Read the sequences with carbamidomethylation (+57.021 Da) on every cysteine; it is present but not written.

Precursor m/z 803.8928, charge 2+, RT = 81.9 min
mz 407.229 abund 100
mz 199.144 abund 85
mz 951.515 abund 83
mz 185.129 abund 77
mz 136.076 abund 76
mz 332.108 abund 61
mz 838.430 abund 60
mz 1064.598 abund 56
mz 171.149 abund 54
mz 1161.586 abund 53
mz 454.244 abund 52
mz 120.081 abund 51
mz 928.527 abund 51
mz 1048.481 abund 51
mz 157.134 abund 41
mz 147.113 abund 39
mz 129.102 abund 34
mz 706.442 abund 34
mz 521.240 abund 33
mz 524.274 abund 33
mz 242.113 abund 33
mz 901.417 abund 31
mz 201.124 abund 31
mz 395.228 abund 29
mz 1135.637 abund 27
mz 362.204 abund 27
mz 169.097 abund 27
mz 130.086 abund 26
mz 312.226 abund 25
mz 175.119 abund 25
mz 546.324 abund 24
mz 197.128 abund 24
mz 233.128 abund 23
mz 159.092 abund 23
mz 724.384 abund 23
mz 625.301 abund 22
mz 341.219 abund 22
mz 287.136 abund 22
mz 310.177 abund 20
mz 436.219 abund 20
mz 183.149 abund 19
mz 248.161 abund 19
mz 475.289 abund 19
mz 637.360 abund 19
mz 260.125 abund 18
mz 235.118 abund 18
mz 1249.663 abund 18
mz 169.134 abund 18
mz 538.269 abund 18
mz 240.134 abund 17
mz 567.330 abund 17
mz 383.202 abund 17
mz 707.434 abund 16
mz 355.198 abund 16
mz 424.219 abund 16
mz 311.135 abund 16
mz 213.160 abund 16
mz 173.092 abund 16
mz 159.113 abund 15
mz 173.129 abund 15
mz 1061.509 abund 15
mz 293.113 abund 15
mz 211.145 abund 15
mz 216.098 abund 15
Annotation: 147.113 = y1; 310.177 = y2; 407.229 = y3; 538.269 = y4; 625.301 = y5; 901.417 = y7; 1048.481 = y8; 129.102 = y1-H2O; 130.086 = y1-NH3; 521.240 = y4-NH3; 169.097 = b2-H2O; 240.134 = b3-H2O; 159.113 = a2; 242.113 = internal SAT-H2O; 260.125 = internal SAT; 120.081 = imm. F; 136.076 = imm. Y
Candidates: {"VSATSIFFESMPYK": "99%"}
Modifications: none
Calculated monoisotopic mass: 1605.7749 Da
Bond coverage: 7 of 13
Neutral mass: 1605.771 Da
Order not fixed by the main ion series: V1-I6, F8-E9

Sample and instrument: Taxon: Ovis aries. The sample was digested using trypsin. Note that the instrument was Q Exactive.